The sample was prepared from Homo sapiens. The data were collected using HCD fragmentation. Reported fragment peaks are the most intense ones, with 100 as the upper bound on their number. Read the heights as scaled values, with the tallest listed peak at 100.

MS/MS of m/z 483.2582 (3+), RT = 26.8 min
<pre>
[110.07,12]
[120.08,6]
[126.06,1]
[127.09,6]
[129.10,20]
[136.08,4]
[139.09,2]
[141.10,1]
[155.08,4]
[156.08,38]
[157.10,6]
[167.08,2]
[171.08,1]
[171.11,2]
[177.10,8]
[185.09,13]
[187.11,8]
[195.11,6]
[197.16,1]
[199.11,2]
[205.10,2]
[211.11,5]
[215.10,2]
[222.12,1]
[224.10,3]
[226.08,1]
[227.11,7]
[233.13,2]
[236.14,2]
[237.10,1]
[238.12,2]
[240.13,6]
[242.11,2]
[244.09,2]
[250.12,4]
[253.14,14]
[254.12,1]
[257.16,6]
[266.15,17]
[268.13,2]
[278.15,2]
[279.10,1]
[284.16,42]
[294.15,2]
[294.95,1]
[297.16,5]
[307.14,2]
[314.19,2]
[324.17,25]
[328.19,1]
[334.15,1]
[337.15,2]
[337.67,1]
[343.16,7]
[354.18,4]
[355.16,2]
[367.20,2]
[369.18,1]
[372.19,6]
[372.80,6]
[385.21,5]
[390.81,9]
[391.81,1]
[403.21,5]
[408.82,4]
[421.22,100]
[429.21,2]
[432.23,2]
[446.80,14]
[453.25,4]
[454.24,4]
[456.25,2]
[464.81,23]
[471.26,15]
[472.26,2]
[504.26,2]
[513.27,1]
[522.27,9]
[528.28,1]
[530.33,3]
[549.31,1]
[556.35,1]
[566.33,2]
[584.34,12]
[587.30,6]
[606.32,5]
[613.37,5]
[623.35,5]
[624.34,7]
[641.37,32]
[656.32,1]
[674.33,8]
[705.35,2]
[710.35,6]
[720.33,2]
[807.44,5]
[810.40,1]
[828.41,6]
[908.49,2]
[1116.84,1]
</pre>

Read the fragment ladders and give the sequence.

A precursor at m/z 483.2582 with charge 3+ means a neutral mass of 1446.753 Da.

y series read C-terminus first; origin at water plus a proton (19.018):
y1 156.08: +137.06 = H
y2 227.11: +71.03 = A
y3 324.17: +97.06 = P
y4 421.22: +97.05 = P
y5 522.27: +101.05 = T
y7 710.35: +188.08 = a gap (could be G + M, or S + T, in either order)
Between the last y ion and the whole peptide (MH+): 737.41 = an open gap

Series: b; read from: N-terminus; start: a proton (1.007):
b2 257.16: +256.15 = a gap (could be K + Q, in either order)
b3 372.19: +115.03 = D
b4 471.26: +99.07 = V
b5 584.34: +113.08 = L/I
b6 641.37: +57.03 = G

Between the cleavages of b 641.37 and y 710.35, by the precursor mass: 97.05 = P

Reading, N- to C-terminus: (256.15 Da)DVLGP(188.08 Da)TPPAH (unresolved stretches are given as masses). Leu and Ile weigh the same, so both are written L.

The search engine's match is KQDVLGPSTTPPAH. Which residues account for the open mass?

The gap of 256.15 is KQ, calculated 256.154.
The gap of 188.08 is ST, calculated 188.080.
Calculated mass 1446.747 Da; observed 1446.753 Da.

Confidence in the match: 99%
Ion assignments: imm. H = 110.07, b2-H2O²⁺ = 120.08, int(GP-CO) = 127.09, int(GP) = 155.08, y1 = 156.08, int(PS-CO) = 157.10, int(PS-H2O) = 167.08, int(LG) = 171.11, int(PS) = 185.09, int(DV-CO) = 187.11, int(PP) = 195.11, int(TP) = 199.11, y4²⁺ = 211.11, int(DV) = 215.10, int(GPS-H2O) = 224.10, y2 = 227.11, b2-NH3 = 240.13, int(GPS) = 242.11, int(QD) = 244.09, b2 = 257.16, int(PPA) = 266.15, b5-NH3²⁺ = 284.16, y3 = 324.17, int(DVL) = 328.19, int(QDV) = 343.16, b3-H2O = 354.18, b3-NH3 = 355.16, int(TPPA) = 367.20, b3 = 372.19, int(DVLG) = 385.21, y4-H2O = 403.21, y4 = 421.22, b4-H2O = 453.25, int(QDVL) = 456.25, b4 = 471.26, y5-H2O = 504.26, y5 = 522.27, a5 = 556.35, b5-H2O = 566.33, b5 = 584.34, y12-H2O²⁺ = 587.30, a6 = 613.37, b6-NH3 = 624.34, b6 = 641.37, y7 = 710.35, b8-H2O = 807.44, b9-H2O = 908.49